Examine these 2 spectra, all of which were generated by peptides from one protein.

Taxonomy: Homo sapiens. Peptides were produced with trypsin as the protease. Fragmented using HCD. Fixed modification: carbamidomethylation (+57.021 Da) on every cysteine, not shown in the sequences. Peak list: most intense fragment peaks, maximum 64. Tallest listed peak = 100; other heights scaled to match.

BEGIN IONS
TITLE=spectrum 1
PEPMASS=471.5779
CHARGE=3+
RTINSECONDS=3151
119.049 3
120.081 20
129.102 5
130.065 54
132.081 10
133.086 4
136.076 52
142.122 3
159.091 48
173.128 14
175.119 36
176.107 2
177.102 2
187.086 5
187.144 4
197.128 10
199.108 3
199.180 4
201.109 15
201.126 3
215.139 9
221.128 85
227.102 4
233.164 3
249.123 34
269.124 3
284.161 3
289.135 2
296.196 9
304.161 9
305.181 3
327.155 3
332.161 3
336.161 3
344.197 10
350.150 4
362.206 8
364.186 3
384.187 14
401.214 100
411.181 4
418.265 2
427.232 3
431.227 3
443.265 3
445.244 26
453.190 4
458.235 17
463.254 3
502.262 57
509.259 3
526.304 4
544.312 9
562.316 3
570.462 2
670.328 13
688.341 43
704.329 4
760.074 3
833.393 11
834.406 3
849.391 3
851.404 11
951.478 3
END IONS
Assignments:
ion	m/z
immonium F	120.081
immonium Y	136.076
immonium W	159.091
y1	175.119
LT-CO internal	187.144
LT-H2O internal	197.128
TP internal	199.108
y3^2	201.109
LT internal	215.139
a2	221.128
PE internal	227.102
b2	249.123
y2	304.161
y5-NH3^2	336.161
b3-H2O	344.197
YW internal	350.150
b3	362.206
TVY internal	364.186
y3-NH3	384.187
y3	401.214
b4-H2O	445.244
b4	463.254
y4	502.262
b5-H2O	544.312
y5-H2O	670.328
y5	688.341
y6-H2O	833.393
y6	851.404
Proposed peptide: TFLTVYWTPER
Probability: 0.99

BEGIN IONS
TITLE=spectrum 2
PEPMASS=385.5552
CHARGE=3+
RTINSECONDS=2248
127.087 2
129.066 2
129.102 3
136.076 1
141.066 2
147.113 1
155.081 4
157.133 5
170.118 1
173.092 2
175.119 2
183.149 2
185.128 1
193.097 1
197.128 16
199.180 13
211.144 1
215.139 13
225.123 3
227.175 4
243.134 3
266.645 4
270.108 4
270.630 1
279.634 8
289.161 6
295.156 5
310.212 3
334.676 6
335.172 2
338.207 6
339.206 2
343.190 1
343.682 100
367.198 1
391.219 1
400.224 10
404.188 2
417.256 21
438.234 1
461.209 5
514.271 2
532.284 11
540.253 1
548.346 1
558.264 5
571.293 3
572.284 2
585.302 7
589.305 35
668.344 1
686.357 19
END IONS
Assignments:
ion	m/z
PG-CO internal	127.087
y1-H2O	129.102
y1	147.113
PG internal	155.081
LP-CO internal	183.149
LL-CO internal	199.180
LP internal	211.144
a2	215.139
b2-H2O	225.123
LL internal	227.175
b2	243.134
y4^2	266.645
PGN[Deamidated] internal	270.108
y5^2	295.156
y6-NH3^2	335.172
b3-H2O	338.207
y6^2	343.682
y7^2	400.224
y3	417.256
y4-H2O	514.271
y4	532.284
PGN[Deamidated]NR internal	540.253
b5-H2O	548.346
y5-NH3	572.284
y5	589.305
y6	686.357
Proposed peptide: ELLLPGN[Deamidated]NRK
Probability: 0.95

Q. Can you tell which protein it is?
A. Intercellular adhesion molecule 1 (ICAM1, P05362).

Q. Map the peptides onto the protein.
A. ELLLPGNNRK (68-77), TFLTVYWTPER (105-115).

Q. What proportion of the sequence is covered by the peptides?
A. Coverage 4% (21/532 residues).